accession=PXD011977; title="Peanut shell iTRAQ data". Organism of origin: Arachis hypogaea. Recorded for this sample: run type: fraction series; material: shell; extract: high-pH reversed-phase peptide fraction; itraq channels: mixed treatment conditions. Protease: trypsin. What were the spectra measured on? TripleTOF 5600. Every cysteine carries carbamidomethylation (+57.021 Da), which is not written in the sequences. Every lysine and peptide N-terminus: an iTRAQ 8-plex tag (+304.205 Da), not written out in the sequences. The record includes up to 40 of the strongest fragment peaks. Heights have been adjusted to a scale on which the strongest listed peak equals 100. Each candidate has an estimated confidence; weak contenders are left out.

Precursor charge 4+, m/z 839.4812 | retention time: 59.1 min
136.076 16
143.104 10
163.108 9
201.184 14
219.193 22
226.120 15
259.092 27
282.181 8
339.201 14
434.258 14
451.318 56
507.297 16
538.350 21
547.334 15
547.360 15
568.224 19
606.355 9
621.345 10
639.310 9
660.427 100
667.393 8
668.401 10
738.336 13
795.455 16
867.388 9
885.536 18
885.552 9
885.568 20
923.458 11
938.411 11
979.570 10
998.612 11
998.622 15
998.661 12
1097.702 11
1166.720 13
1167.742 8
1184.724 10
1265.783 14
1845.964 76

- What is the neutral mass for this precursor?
  3353.896 Da, from (m/z − 1.00728) × 4.

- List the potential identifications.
  ELIPQLVSVILPPDEEVAEALQESK
ID confidence: firm, 99%

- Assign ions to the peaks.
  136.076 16 ?
143.104 10 ?
163.108 9 ?
201.184 14 ?
219.193 22 ?
226.120 15 int PQ
259.092 27 int EE
282.181 8 ?
339.201 14 int IPQ
434.258 14 b1
451.318 56 y1
507.297 16 ?
538.350 21 y2
547.334 15 b2
547.360 15 ?
568.224 19 int PPDEE
606.355 9 ?
621.345 10 ?
639.310 9 ?
660.427 100 b3
667.393 8 y3
668.401 10 ?
738.336 13 ?
795.455 16 y4
867.388 9 ?
885.536 18 b5
885.552 9 ?
885.568 20 ?
923.458 11 y14^2
938.411 11 ?
979.570 10 y6
998.612 11 ?
998.622 15 b6
998.661 12 ?
1097.702 11 b7
1166.720 13 b8-H2O
1167.742 8 ?
1184.724 10 b8
1265.783 14 b9-H2O
1845.964 76 y14

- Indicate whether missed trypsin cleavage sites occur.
  No missed cleavages.

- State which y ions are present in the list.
  y1, y2, y3, y4, y6 and y14.

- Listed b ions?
  b1, b2, b3, b5, b6, b7 and b8.

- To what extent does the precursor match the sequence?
  The error is +4.8 ppm relative to the theoretical m/z of 839.4772.